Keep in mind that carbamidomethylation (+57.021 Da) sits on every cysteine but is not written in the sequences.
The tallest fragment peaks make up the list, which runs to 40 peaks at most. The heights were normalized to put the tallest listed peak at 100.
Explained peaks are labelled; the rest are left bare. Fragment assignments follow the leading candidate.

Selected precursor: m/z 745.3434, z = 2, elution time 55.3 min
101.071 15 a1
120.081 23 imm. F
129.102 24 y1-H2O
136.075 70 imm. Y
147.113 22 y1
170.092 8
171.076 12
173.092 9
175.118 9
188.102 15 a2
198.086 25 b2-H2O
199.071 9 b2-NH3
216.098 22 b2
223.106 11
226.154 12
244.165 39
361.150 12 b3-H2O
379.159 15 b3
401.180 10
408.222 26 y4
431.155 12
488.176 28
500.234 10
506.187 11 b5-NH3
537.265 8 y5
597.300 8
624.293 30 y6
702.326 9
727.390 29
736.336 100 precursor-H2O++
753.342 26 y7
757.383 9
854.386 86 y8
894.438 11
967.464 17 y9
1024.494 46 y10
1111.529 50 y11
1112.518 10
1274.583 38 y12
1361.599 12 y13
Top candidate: QSYSGLTESEGGFK
How sure: 0.99
Theoretical neutral mass: 1488.6733 Da; Explained intensity: 75%; Bond coverage: 11 of 13; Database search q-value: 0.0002; Protein's organism: Marchantia polymorpha; Observed mass: 1488.672 Da; Residues whose order the peaks leave open: G11-F13

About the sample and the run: Sample species: Marchantia polymorpha. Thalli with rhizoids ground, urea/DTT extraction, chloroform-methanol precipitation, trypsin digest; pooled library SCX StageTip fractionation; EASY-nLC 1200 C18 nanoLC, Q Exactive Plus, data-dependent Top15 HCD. Sample details: run type: fraction series; material: thallus with rhizoids; pooled conditions: Tak-1, Tak-2, Mpfer-1, Mpmri-1; extract: strong cation exchange fractionation; fraction: SCX fraction 6. Protease used: trypsin. Instrument: Q Exactive Plus (fragmentation by HCD).